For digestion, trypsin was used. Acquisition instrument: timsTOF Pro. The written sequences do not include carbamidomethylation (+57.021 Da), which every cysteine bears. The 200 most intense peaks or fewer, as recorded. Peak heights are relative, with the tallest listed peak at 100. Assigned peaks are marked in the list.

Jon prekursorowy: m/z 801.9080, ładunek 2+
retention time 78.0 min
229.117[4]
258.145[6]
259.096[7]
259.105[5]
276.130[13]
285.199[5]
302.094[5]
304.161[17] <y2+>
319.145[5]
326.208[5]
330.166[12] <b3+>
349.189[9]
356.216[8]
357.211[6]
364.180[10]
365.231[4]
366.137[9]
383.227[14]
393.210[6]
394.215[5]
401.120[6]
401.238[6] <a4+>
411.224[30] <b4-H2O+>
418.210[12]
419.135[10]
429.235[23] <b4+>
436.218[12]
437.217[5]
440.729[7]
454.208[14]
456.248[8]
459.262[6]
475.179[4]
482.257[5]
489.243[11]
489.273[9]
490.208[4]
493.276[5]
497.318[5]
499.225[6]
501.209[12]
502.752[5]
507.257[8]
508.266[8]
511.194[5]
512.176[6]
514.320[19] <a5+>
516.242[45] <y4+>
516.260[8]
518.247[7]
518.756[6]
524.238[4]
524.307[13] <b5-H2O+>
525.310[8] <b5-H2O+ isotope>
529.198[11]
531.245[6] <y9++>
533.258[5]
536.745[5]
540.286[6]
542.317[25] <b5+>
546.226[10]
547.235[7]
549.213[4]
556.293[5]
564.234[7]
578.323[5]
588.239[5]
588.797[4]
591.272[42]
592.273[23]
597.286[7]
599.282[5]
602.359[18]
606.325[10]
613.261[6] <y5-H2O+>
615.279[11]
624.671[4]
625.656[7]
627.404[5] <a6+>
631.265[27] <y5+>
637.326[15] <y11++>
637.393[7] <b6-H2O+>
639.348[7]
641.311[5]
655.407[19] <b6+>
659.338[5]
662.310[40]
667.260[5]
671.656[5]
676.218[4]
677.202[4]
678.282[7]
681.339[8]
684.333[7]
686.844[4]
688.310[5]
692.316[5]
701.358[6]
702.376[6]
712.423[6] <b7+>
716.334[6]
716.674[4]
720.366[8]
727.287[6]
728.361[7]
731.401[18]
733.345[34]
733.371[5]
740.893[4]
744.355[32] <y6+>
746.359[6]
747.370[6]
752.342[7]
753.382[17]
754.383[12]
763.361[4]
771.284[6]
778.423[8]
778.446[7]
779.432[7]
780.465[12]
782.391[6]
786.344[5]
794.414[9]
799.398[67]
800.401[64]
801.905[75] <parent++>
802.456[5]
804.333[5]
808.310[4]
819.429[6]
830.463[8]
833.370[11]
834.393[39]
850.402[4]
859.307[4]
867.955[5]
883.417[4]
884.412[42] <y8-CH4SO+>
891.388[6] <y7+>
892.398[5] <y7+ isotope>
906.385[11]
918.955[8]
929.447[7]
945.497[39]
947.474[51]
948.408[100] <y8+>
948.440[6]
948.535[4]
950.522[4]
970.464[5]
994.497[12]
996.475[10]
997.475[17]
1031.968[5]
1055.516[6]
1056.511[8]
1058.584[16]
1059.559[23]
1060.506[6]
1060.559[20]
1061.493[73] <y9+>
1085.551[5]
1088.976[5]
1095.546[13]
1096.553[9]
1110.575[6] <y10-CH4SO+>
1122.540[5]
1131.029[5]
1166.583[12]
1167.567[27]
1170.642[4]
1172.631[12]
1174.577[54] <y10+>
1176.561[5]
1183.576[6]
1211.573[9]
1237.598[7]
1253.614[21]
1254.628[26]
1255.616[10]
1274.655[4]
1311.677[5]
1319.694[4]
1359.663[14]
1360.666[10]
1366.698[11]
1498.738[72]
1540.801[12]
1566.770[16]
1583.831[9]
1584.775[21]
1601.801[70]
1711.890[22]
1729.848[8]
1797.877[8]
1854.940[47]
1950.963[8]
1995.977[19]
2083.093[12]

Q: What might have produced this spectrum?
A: ELSVLLGM[Oxidation]LDPDER
Probability: 0.99
Probably mixed in: GSNCMGSLVTSSYILTAAHCFK, 3+, precursor 802.04. Ions: b3+ 259.105 | b4+ 419.135 | y3+ 454.208 | y4+ 591.272 | y5+ 662.310 | y6+ 733.345 | y7+ 834.393 | b9+ 906.385 | y8+ 947.474 | y9+ 1060.559 | y13+ 1498.738 | y17+ 1854.940